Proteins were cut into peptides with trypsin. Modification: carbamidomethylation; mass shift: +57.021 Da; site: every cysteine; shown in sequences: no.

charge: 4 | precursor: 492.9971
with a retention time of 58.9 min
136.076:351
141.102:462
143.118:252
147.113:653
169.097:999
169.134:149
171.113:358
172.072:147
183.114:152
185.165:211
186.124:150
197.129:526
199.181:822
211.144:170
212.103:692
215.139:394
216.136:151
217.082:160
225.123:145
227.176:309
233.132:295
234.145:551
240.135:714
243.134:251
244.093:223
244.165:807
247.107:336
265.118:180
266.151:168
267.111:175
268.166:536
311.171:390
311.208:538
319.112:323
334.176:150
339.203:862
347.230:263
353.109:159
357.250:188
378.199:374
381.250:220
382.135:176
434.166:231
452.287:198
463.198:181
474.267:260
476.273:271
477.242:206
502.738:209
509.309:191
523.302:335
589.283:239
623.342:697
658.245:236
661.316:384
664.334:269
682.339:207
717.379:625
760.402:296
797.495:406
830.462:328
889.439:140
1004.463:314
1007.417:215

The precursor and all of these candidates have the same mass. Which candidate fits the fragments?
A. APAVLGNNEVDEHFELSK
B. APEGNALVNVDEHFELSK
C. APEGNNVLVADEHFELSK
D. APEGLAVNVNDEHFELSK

Choose A, APAVLGNNEVDEHFELSK. b and y ions with a match: 13 for A, 11 for B, 10 for C and 10 for D.

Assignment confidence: confident, 99%
Labelled peaks:
  147.113 y(1)+ +K
  234.145 y(2)+ +S
  347.230 y(3)+ +L
  476.273 y(4)+ +E
  760.402 y(6)+ +HF
  889.439 y(7)+ +E
  1004.463 y(8)+ +D
  502.738 y(8)++
  169.097 b(2)+ +AP
  240.135 b(3)+ +A
  339.203 b(4)+ +V
  452.287 b(5)+ +L
  509.309 b(6)+ +G
  216.136 y(2)-H2O+
  141.102 a(2)+
  311.208 a(4)+
  268.166 internal PAV
  381.250 internal PAVL
  382.135 internal DEH